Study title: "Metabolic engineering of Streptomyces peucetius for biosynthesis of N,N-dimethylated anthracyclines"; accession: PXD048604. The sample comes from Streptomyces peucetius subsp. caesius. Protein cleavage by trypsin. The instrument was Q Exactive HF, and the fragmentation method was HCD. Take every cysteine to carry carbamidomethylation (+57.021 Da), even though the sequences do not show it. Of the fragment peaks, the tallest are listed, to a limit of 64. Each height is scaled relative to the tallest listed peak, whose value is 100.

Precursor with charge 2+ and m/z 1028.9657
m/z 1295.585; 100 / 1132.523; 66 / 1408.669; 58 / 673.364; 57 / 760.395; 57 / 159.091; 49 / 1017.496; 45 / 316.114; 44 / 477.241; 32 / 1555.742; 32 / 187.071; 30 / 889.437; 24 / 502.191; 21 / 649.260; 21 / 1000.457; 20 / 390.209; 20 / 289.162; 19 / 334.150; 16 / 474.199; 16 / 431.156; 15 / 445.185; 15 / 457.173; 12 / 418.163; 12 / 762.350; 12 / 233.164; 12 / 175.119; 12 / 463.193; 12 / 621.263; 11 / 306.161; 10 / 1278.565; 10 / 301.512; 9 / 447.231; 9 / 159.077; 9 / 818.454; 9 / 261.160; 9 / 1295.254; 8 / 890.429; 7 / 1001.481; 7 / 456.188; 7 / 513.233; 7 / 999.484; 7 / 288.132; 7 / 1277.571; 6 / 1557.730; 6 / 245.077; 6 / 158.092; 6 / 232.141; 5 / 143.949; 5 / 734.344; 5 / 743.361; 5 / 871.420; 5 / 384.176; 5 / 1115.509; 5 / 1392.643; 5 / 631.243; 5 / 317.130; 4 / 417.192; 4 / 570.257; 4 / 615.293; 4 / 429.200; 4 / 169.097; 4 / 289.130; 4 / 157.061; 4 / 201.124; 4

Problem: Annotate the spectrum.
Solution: 1295.585: y12 | 1132.523: y11 | 1408.669: y13 | 673.364: y7 | 760.395: y8 | 159.091: imm. W | 1017.496: y10 | 316.114: b3 | 477.241: y5 | 1555.742: y14 | 187.071: b2 | 889.437: y9 | 502.191: b4 | 649.260: b5 | 390.209: y4 | 289.162: y3 | 474.199: a4 | 431.156: internal DEW | 762.350: b6 | 233.164: internal FL-CO | 175.119: y1 | 621.263: a5 | 1278.565: y12-NH3 | 159.077: a2 | 261.160: internal FL | 999.484: y10-H2O | 1277.571: y12-H2O | 245.077: internal DE | 158.092: y1-NH3 | 232.141: y2 | 743.361: y8-NH3 | 871.420: y15^2

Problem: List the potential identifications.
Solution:
  ADEWFLYDQESPVSTGGR (prob. 0.99)

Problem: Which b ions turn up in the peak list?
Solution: b2, b3, b4, b5 and b6.

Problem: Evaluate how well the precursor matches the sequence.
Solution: The calculated m/z equals 1028.9660; accordingly, the error equals -0.3 ppm.